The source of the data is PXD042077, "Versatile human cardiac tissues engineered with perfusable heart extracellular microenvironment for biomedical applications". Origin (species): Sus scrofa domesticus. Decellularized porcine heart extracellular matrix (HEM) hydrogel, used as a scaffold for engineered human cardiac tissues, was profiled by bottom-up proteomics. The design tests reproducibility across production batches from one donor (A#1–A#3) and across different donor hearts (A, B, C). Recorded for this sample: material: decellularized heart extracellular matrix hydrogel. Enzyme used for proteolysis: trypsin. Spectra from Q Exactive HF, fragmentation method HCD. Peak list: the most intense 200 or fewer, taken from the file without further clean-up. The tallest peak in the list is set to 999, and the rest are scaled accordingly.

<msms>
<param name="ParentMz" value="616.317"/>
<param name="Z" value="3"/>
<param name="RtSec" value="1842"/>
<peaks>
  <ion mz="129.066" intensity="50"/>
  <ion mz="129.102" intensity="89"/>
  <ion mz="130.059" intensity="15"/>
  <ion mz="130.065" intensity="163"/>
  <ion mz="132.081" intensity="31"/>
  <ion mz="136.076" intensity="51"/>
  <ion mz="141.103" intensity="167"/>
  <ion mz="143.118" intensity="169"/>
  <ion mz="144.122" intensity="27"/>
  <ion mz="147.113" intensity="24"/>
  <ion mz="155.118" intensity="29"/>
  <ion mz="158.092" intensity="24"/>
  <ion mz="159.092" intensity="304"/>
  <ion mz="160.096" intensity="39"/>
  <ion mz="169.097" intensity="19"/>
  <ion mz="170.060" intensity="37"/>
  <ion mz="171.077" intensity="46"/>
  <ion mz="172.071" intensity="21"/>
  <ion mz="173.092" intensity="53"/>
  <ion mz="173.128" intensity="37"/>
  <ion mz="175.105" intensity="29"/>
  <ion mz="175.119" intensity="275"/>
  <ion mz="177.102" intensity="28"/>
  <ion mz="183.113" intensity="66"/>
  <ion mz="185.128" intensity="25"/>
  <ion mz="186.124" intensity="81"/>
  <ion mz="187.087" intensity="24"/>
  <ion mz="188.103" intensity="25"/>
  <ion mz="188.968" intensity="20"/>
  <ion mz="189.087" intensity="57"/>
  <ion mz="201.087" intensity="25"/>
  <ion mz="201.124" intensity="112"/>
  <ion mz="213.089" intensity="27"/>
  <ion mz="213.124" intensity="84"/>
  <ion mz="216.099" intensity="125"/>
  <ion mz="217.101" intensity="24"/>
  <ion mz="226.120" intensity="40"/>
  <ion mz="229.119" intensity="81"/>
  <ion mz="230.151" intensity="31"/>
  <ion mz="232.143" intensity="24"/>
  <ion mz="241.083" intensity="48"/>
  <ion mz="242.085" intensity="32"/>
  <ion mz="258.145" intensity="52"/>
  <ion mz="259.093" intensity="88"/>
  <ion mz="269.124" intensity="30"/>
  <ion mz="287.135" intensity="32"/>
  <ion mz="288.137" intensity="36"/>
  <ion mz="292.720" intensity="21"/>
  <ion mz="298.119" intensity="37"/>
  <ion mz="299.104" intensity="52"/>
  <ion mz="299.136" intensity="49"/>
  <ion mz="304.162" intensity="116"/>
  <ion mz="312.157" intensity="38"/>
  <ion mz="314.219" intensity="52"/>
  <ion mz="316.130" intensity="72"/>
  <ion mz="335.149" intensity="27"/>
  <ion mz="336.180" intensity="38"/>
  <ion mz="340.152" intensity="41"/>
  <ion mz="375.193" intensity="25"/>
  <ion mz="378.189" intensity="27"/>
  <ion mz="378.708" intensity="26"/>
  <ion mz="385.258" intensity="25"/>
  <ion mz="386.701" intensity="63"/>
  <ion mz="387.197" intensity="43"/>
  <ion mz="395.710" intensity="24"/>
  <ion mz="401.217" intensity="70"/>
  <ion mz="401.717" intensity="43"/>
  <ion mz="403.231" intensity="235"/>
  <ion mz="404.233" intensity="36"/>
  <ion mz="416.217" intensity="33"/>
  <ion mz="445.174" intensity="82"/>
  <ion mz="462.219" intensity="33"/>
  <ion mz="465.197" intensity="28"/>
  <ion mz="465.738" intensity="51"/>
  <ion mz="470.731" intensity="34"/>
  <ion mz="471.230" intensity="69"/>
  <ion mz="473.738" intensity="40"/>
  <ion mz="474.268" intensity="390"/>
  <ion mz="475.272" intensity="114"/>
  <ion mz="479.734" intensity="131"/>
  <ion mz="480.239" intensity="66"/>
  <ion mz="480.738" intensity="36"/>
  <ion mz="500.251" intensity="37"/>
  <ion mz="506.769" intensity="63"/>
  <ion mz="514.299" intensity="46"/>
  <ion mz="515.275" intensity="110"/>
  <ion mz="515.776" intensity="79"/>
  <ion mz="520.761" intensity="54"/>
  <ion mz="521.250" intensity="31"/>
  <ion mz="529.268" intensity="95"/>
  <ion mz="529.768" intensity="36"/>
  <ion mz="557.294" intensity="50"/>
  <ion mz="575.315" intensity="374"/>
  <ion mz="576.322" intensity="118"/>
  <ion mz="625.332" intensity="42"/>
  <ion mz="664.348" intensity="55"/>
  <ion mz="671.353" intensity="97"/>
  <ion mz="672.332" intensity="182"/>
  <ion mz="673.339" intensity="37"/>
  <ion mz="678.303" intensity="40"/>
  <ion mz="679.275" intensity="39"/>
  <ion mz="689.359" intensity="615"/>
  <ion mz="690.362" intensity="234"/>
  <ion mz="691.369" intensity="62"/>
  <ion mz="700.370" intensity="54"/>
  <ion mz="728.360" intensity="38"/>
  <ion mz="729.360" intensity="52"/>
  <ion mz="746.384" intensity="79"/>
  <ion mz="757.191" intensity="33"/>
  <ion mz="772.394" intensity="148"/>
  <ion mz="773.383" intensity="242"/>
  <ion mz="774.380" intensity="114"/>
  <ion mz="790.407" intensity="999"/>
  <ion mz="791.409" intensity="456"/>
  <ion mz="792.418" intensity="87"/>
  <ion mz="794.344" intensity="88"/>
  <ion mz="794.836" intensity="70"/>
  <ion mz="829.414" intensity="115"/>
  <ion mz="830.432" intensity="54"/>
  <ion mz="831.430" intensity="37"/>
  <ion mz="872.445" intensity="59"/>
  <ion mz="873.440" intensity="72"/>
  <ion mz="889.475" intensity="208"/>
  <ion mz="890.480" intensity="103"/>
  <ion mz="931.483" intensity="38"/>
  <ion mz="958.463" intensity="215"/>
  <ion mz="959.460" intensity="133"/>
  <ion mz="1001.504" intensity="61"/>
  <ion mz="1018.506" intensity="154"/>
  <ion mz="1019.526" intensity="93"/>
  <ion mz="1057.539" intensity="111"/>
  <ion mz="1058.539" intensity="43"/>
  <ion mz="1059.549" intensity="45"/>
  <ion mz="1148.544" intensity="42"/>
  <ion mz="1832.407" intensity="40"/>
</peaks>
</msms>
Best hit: (+57.02)-KKAEWEEVTNTAVER (90%)
Chemical formula: C79H127N23O28 | Share of listed intensity explained: 69% | Cleavages seen: 13 of 14 | Precursor neutral mass: 1845.929 Da | Residues the ladder does not order: W5-E6
Annotated peaks: y(1)-NH3 158.092; imm(W) 159.092; imm(W) isotope 160.096; int. TA 173.092; int. VT-CO 173.128; y(1) 175.119; int. VT-H2O 183.113; b(1) 186.124; int. TN-CO 188.103; int. AE 201.087; int. VT 201.124; int. TN 216.099; int. TN isotope 217.101; int. EV 229.119; int. EE-H2O 241.083; int. EE 259.093; y(2)-NH3 287.135; int. EW-CO 288.137; int. EW-H2O 298.119; y(2) 304.162; b(2) 314.219; int. EW 316.130; y(6)-H2O(2+) 336.180; b(3) 385.258; y(7)-H2O(2+) 386.701; y(7)-NH3(2+) 387.197; y(7)(2+) 395.710; y(3) 403.231; y(3) isotope 404.233; int. VTNT 416.217; int. EWE 445.174; b(7)-H2O(2+) 470.731; y(4) 474.268; y(4) isotope 475.272; b(7)(2+) 479.734; b(7)(2+) isotope 480.239; b(7)(2+) 2nd isotope 480.738; b(4) 514.299; b(8)-NH3(2+) 520.761; b(8)(2+) 529.268; b(8)(2+) isotope 529.768; y(5) 575.315; y(5) isotope 576.322; y(6)-H2O 671.353; y(6)-NH3 672.332; y(6)-NH3 isotope 673.339; y(6) 689.359; y(6) isotope 690.362; y(6) 2nd isotope 691.369; b(13)(2+) 772.394; y(7)-NH3 773.383; y(7)-NH3 isotope 774.380; y(7) 790.407; y(7) isotope 791.409; y(7) 2nd isotope 792.418; b(6) 829.414; y(8)-NH3 872.445; y(8) 889.475; y(8) isotope 890.480; b(7) 958.463; b(7) isotope 959.460; b(8) 1057.539; b(8) isotope 1058.539; b(8) 2nd isotope 1059.549